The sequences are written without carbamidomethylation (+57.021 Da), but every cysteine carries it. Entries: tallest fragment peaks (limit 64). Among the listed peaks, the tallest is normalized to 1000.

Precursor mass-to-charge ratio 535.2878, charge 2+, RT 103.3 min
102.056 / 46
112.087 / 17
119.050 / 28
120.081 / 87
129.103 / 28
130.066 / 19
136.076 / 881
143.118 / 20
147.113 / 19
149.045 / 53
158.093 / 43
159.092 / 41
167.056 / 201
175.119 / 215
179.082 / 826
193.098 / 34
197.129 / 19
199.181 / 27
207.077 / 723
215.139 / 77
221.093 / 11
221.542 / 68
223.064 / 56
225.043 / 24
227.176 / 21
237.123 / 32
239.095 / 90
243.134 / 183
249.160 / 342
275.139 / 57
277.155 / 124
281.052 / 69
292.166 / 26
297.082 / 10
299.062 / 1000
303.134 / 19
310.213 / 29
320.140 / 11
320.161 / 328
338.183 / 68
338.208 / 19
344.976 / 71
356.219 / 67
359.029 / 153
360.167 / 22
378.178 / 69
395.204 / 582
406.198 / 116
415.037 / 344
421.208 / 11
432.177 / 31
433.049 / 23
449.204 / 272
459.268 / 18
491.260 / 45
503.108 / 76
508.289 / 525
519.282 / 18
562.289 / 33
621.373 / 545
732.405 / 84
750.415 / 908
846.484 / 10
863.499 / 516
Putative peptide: [+43.0058]-YLELLGYR
Confidence: 0.99
PTMs: carbamylation on the N-terminus
Molecular formula: C50H76N12O14
Calculated mass: 1068.5604 Da
Error: +0.6 ppm
Matched intensity: 68%
Cleavages seen: 7 of 7
Species: Homo sapiens
Precursor neutral mass: 1068.561 Da
Residues whose order the peaks leave open: none
Peaks accounted for: 750.415 [y6] | 136.076 [imm(Y)] | 179.082 [a1] | 207.077 [b1] | 395.204 [y3] | 621.373 [y5] | 508.289 [y4] | 863.499 [y7] | 320.161 [b2] | 449.204 [b3] | 175.119 [y1] | 243.134 [internal LE] | 215.139 [internal LE-CO] | 378.178 [y3-NH3] | 338.183 [y2] | 356.219 [internal LEL] | 102.056 [imm(E)] | 491.260 [y4-NH3] | 158.093 [y1-NH3] | 193.098 [internal GY-CO] | 562.289 [b4] | 199.181 [internal LL-CO] | 292.166 [a2] | 227.176 [internal LL] | 338.208 [internal LEL-H2O] | 112.087 [imm(R-NH3)] | 221.093 [internal GY] | 421.208 [a3]

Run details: Species sampled: Homo sapiens. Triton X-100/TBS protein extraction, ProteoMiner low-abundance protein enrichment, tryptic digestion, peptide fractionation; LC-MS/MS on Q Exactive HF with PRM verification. Conditions of this sample: material: bladder tissue; method: LC-MS/MS, Q Exactive HF. The proteins had been digested by trypsin. Note that fragmentation was by HCD.